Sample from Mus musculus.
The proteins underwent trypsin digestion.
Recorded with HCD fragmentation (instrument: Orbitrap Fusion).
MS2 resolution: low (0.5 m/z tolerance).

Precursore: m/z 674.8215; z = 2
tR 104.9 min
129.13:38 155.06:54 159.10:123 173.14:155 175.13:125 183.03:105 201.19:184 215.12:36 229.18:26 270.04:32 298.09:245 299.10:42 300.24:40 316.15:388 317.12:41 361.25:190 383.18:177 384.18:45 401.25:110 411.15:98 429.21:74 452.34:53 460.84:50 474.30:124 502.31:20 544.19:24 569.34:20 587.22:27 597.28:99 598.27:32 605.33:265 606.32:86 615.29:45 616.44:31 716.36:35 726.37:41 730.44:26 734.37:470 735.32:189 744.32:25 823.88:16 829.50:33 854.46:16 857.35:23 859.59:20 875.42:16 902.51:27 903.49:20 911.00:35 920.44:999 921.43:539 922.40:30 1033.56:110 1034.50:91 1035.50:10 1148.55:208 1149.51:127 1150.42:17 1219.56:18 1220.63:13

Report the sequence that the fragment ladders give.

The precursor ion (m/z 674.8215, charge 2+) has a neutral mass of 1347.628 Da.

y series, read from the C-terminus, starting from water plus a proton (19.018):
y1 175.13: +156.11 = R
y2 361.25: +186.12 = W
y3 474.30: +113.05 = L/I
y4 605.33: +131.03 = M
y5 734.37: +129.04 = E
y6 920.44: +186.07 = W
y7 1033.56: +113.12 = L/I
y8 1148.55: +114.99 = D
Going from the last y ion to the whole peptide (MH+): 200.09 = a gap (could be A + E, or C + P, or L/I + S, or T + V, in either order)

Starting from a proton (1.007), the b series reads from the N-terminus:
b2 201.19: +200.18 = a gap (could be A + E, or C + P, or L/I + S, or T + V, in either order)
b3 316.15: +114.96 = D
b4 429.21: +113.06 = L/I
b5 615.29: +186.08 = W
b6 744.32: +129.03 = E
b7 875.42: +131.10 = M
Spacing between the final b ion and MH+ minus water: 455.21 = a gap, not read here

Result: [gap 200.18]DLWEMLWR, incomplete where a mass is shown. Each L may be isoleucine.

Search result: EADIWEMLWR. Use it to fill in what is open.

EA accounts for the 200.18 gap (calc. 200.080).
Peptide mass: 1347.628 Da (calculated).

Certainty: firm
Labelled peaks:
ion	m/z
immonium W	159.10
a(2)	173.14
y(1)	175.13
b(2)-H2O	183.03
b(2)	201.19
b(3)-H2O	298.09
b(3)	316.15
y(2)	361.25
a(4)	401.25
b(4)-H2O	411.15
b(4)	429.21
y(6)(2+)	460.84
y(3)	474.30
b(5)-H2O	597.28
y(4)	605.33
y(4) iso1	606.32
b(5)	615.29
b(6)-H2O	726.37
y(5)	734.37
y(5) iso1	735.32
b(6)	744.32
b(7)-H2O	857.35
b(7)	875.42
y(6)-H2O	902.51
y(6)	920.44
y(6) iso1	921.43
y(7)	1033.56
y(7) iso1	1034.50
y(8)	1148.55
y(8) iso1	1149.51